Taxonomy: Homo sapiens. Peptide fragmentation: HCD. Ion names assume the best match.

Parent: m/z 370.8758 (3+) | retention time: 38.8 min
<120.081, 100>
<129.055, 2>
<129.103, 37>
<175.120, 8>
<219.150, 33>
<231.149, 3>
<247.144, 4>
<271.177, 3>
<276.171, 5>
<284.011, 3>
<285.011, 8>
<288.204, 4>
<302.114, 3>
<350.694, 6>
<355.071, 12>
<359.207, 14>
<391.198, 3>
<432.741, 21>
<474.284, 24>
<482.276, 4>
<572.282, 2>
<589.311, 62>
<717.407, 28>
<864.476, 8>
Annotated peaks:
175.120  y1+ +R
288.204  y2+ +I
474.284  y3+ +W
589.311  y4+ +D
717.407  y5+ +K
359.207  y5++
864.476  y6+ +F
432.741  y6++
482.276  y7++ +V
247.144  b2+ +FV
271.177  y2-NH3+
572.282  y4-NH3+
350.694  y5-NH3++
219.150  a2+
276.171  int(FK)
302.114  int(DW)
391.198  int(FKD)
120.081  immonium F
First choice: FVFKDWIR, probability 99%
Formula: C56H79N13O11
Calculated monoisotopic mass: 1109.6022 Da
Intensity explained: 84%
Backbone bonds with an ion: 7 of 7
Organism: Homo sapiens
Precursor neutral mass: 1109.606 Da
Order not fixed by the main ion series: none